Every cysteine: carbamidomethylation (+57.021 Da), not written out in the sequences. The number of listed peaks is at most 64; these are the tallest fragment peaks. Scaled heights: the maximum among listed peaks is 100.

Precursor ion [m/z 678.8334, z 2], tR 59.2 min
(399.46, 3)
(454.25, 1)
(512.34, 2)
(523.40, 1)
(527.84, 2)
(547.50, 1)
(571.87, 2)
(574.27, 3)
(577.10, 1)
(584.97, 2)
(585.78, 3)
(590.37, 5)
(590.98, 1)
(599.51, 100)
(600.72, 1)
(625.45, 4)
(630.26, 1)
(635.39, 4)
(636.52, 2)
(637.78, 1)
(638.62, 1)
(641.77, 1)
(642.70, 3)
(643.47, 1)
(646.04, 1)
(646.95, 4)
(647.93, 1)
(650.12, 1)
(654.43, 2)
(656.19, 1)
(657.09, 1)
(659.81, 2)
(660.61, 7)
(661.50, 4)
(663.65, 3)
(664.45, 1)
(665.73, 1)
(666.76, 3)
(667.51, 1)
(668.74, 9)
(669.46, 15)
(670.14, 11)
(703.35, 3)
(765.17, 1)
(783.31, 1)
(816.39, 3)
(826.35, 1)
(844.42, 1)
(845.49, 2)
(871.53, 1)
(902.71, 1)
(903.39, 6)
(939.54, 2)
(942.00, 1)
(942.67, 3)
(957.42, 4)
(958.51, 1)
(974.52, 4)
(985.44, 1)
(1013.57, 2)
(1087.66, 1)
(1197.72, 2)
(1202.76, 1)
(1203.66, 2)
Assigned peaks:
| m/z | ion |
|---|---|
| 574.27 | y4 |
| 703.35 | y5 +E |
| 816.39 | y6 +L |
| 903.39 | y7 +S |
| 974.52 | y8 +A |
| 957.42 | y8-NH3 |
| 585.78 | y10-H2O^2 |
| 669.46 | precursor-H2O^2 |
| 958.51 | y8-NH3+i |
Proposed peptide: APTLASLENCM[+15.9949]K[+6.0201] (0.90)
Modified residues: oxidation on M11 and a heavy SILAC label on K12
Molecular formula: C49[13C]6H95N15O20S2
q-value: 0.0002
Source protein: Translocation protein SEC63 homolog (Sec63, Q8VHE0)
Neutral mass: 1355.652 Da
Residues the ladder does not order: A1-L4, N9-K12

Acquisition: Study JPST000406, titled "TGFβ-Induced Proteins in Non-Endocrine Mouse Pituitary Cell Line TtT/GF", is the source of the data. The specimen is from Mus musculus. Conditions of this sample: strain: TtT/GF; material: cultured cells; silac mix: vehicle (light) and TGFβ (heavy); fraction: fraction 13. The enzyme used for digestion was trypsin. Instrument for these spectra: LTQ Orbitrap. Fragment tolerance: 0.5 m/z.